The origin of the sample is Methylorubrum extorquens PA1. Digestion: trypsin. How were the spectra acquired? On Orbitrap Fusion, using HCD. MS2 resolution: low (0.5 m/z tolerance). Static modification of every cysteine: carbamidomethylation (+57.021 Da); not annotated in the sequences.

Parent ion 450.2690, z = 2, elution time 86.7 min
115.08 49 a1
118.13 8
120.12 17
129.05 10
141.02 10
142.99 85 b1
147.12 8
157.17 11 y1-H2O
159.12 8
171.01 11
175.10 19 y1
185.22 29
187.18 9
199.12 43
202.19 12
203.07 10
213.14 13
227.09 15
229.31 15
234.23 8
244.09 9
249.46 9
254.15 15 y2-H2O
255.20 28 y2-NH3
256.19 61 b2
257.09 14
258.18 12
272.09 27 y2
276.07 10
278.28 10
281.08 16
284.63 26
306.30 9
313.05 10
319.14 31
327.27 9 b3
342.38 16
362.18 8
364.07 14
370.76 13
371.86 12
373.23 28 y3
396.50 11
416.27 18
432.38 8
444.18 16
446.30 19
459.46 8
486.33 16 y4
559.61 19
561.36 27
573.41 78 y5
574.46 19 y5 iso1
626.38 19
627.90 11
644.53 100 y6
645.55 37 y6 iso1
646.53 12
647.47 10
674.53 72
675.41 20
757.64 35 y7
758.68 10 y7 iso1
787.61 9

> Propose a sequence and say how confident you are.
  (carb)-VLASLTPR (confidence 90%)

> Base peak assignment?
The annotation at m/z 644.53 is y6, which stands for the last 6 residues (ASLTPR), charge 1+.

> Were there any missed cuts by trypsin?
There are none.

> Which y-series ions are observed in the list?
y1, y2, y3, y4, y5, y6 and y7.